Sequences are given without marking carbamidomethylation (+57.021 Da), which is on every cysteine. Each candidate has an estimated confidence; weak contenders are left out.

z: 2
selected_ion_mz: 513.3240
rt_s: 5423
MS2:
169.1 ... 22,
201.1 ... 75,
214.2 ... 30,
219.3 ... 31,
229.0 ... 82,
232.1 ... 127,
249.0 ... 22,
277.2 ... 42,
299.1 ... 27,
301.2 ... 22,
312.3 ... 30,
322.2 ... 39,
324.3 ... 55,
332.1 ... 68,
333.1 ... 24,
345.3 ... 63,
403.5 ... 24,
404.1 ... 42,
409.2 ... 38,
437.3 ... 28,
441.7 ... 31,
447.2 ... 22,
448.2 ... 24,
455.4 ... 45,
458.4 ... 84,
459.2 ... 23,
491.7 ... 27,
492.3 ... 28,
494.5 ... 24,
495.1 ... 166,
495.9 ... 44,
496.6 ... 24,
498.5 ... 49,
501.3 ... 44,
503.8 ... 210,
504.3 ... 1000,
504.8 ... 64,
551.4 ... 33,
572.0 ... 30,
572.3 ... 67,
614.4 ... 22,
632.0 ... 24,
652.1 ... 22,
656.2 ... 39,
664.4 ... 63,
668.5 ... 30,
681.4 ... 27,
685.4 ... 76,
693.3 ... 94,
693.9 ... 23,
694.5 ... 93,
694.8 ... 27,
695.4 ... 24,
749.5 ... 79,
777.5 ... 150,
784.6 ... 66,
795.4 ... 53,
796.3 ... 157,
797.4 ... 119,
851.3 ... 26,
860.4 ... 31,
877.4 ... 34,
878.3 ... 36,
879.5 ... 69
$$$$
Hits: {"QLVLNLIGR": "99%"}
Modified residues: none
Mass error: -5.7 ppm
Bonds covered: 6 of 8
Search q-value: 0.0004
Source protein: Abnormal spindle-like microcephaly-associated protein ASH domain-containing protein (AB1Y20_006743, A0AB34IZQ4)
Protein positions: 1171-1179
Protein's organism: Prymnesium parvum
Peak assignments: 232.1 is y2 +GR, 345.3 is y3 +I, 458.4 is y4 +L, 572.3 is y5 +N, 685.4 is y6 +L, 784.6 is y7 +V, 681.4 is b6, 324.3 is b3-NH3, 437.3 is b4-NH3, 551.4 is b5-NH3, 664.4 is b6-NH3, 777.5 is b7-NH3, 504.3 is precursor-H2O(2+)

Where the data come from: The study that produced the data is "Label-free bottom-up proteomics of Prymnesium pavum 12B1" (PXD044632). The sample derives from Prymnesium parvum. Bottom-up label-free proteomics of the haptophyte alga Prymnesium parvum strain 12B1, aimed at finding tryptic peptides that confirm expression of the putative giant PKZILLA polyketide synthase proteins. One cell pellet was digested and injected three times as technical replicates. Sample details: strain: 12B1; material: lyophilized cell pellet; extract: tryptic peptides (urea/SDS lysate). Proteolysis was carried out with trypsin. Recorded with CID fragmentation (instrument: Orbitrap Fusion). Fragment masses are of low resolution, good to about 0.5 m/z.